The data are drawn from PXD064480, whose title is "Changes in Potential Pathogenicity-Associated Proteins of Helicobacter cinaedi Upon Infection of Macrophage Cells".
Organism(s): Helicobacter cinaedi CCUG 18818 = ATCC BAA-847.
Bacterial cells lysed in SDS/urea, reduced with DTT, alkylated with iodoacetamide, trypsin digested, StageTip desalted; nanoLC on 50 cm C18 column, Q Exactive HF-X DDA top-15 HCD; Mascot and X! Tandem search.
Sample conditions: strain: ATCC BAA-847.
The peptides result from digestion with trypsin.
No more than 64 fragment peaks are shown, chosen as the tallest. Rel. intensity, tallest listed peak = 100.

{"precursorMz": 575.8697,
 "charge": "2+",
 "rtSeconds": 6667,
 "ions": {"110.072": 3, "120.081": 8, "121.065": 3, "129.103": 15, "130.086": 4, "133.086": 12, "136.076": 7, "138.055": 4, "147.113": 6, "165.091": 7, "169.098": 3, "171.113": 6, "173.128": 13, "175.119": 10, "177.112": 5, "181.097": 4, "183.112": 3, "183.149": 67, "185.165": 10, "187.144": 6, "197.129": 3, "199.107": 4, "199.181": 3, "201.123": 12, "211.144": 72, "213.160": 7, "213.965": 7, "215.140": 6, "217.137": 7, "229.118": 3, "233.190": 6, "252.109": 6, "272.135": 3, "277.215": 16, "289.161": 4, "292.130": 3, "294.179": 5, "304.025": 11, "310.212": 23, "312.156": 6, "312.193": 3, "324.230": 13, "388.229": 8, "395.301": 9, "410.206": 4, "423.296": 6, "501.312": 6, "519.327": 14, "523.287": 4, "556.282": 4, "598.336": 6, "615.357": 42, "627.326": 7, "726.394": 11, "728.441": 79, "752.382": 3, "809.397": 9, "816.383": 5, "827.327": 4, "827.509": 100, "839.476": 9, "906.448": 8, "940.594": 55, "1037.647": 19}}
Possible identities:
  LPIVLNLVNR	99%
Chemical formula: C53H95N15O13 | Calculated mass: 1149.7234 Da | Error: +1.3 ppm | Explained intensity: 67% | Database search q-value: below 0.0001 | From protein: Pyruvate flavodoxin oxidoreductase subunit alpha (porA, A0AAI8MHN1) | Position in protein: 106-115 | Precursor neutral mass: 1149.725 Da | Stretches of unproven order: none
Fragment assignments: 827.509 [y7]; 728.441 [y6]; 211.144 [b2]; 183.149 [a2]; 940.594 [y8]; 615.357 [y5]; 310.212 [int(PIV)]; 1037.647 [y9]; 519.327 [y9++]; 324.230 [b3]; 175.119 [y1]; 185.165 [int(IV-CO)]; 395.301 [a4]; 388.229 [y3]; 213.160 [int(IV)]; 598.336 [y5-NH3]; 423.296 [b4]; 501.312 [y4]; 289.161 [y2]; 272.135 [y2-NH3]